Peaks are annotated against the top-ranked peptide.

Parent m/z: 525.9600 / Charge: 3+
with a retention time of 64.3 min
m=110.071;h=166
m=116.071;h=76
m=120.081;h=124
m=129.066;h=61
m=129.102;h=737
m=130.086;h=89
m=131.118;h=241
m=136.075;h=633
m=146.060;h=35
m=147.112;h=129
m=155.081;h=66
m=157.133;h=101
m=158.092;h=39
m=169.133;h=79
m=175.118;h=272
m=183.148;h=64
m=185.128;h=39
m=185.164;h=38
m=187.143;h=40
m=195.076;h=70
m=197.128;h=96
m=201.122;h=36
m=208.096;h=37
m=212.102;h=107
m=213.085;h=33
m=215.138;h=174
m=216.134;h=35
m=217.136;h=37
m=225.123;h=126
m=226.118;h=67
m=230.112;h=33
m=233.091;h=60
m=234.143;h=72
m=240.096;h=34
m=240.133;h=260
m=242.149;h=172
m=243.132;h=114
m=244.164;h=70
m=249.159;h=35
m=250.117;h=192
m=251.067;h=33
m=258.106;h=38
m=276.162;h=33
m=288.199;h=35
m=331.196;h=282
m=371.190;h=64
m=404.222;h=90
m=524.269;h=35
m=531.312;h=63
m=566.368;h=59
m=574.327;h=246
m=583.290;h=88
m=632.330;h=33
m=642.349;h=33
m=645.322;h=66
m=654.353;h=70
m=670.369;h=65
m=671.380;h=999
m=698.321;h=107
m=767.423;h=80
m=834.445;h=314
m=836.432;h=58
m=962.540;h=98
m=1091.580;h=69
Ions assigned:
m/z 175.118: y1+ +R
m/z 276.162: y2+ +T
m/z 404.222: y3+ +Q
m/z 574.327: y5+ +GI
m/z 671.380: y6+ +P
m/z 834.445: y7+ +Y
m/z 962.540: y8+ +K
m/z 1091.580: y9+ +E
m/z 242.149: b2+ +LQ
m/z 371.190: b3+ +E
m/z 158.092: y1-NH3+
m/z 654.353: y6-NH3+
m/z 225.123: b2-NH3+
m/z 155.081: int. PG
m/z 212.102: int. QT-H2O
m/z 215.138: int. EL-CO
m/z 230.112: int. QT
m/z 240.096: int. QE-H2O
m/z 243.132: int. EL
m/z 258.106: int. QE
m/z 136.075: immonium Y
Candidates:
1. LQELEKYPGIQTR as its M+1 isotope, fairly confident, 90%
Molecular formula: C70H115N19O22
Calculated mass: 1573.8464 Da
Protein: Dehydrogenase/reductase SDR family member 6 (BDH2, Q9BUT1)
Position in protein: 43-55
Species: Homo sapiens
Residues the ladder does not order: L1-Q2, G9-I10

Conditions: Sample origin: Homo sapiens. Recorded for this sample: material: colon mucosa biopsy (sigmoid); clinical group: ulcerative colitis (non-inflamed tissue); method: nanoLC C18, Q Exactive Plus, positive DDA, label-free. Digestion of the proteins employed trypsin. Ion dissociation was performed by HCD.